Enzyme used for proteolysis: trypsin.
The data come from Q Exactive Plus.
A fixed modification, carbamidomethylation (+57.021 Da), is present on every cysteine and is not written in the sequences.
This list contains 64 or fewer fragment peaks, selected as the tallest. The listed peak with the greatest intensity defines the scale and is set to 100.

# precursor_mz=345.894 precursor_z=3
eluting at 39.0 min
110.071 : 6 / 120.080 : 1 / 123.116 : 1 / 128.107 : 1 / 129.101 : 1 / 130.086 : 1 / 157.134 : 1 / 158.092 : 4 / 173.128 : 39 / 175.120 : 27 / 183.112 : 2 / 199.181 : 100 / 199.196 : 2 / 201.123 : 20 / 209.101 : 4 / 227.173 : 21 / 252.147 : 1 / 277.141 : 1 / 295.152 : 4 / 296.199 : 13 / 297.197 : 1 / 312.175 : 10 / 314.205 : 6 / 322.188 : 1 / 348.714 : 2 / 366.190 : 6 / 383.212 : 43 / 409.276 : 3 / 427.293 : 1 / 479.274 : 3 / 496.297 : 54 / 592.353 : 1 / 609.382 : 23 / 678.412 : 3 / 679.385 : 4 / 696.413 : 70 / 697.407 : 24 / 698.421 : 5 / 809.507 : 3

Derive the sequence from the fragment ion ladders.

Precursor record: m/z 345.894 | charge 3+ | neutral mass 1034.660 Da.

y series, read from the C-terminus, starting from water plus a proton (19.018):
y1 175.120: +156.102 = R
y2 312.175: +137.055 = H
y3 383.212: +71.037 = A
y4 496.297: +113.085 = L/I
y5 609.382: +113.085 = L/I
y6 696.413: +87.031 = S
y7 809.507: +113.094 = L/I
From the end of the y ladder to the whole peptide (MH+): 226.16 = tentatively L/I + L/I

From the N-terminus, the b series, with one proton (1.007) as its origin:
b2 227.173: +226.166 = tentatively L/I + L/I
b4 427.293: +200.120 = a gap that fits L/I + S, or T + V (order open)

These singly charged ions give only part of the sequence: [226.166]LSLLAHR. L = Leu or Ile.

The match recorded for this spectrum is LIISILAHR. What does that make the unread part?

226.166 = LI (calculated 226.168)
Whole peptide: calculated 1034.660 Da, measured 1034.660.

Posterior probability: 99%
Fragment annotation: 175.120 is y1, 312.175 is y2, 383.212 is y3, 496.297 is y4, 609.382 is y5, 696.413 is y6, 348.714 is y6++, 809.507 is y7, 227.173 is b2, 427.293 is b4, 158.092 is y1-NH3, 295.152 is y2-NH3, 366.190 is y3-NH3, 479.274 is y4-NH3, 592.353 is y5-NH3, 678.412 is y6-H2O, 679.385 is y6-NH3, 409.276 is b4-H2O, 199.181 is a2, 173.128 is internal IS-CO, 183.112 is internal IS-H2O, 201.123 is internal IS, 209.101 is internal AH, 296.199 is internal IIS-H2O, 314.205 is internal IIS, 322.188 is internal LAH, 110.071 is Imm-H